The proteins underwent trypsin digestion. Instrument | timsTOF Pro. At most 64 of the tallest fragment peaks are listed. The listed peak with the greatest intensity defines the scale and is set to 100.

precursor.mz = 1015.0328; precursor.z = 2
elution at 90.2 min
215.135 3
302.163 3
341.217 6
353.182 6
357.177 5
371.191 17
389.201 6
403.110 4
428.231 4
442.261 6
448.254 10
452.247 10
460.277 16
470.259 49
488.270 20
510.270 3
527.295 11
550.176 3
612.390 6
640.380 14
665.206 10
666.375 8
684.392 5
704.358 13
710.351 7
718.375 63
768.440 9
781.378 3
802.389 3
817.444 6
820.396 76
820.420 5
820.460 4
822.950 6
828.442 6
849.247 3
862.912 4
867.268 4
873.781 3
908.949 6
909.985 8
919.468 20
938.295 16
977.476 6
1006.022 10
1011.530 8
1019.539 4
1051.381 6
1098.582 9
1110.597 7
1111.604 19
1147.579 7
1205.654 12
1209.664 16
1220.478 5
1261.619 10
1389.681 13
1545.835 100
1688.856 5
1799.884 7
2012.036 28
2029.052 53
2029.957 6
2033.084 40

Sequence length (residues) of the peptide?
17 residues.

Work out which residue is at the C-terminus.
Lysine (K)

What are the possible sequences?
1. VIQWLQNEVVPDGWFAK (firm)

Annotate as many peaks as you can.
b3 341.217 | internal IQW 428.231 | b4-NH3 510.270 | b4 527.295 | a5 612.390 | b5 640.380 | b6 768.440 | y7-H2O 802.389 | y7 820.396 | y15++ 908.949 | y8 919.468 | precursor-H2O++ 1006.022 | b8 1011.530 | b9 1110.597 | y10 1147.579 | b10 1209.664 | y11 1261.619 | y12 1389.681 | y14 1688.856 | y15-NH3 1799.884 | precursor 2029.052

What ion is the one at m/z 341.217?
m/z 341.217 is b3: the first 3 residues (VIQ), charge 1+.

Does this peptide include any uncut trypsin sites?
No site was missed.

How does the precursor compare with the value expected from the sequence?
Error in ppm: +2.0 (calculated m/z 1015.0307).

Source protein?
Follistatin-related protein 1 (A0A8C7RJV3, Oncorhynchus mykiss), residues 179 to 195 (not unique: other genes encoding it, 6).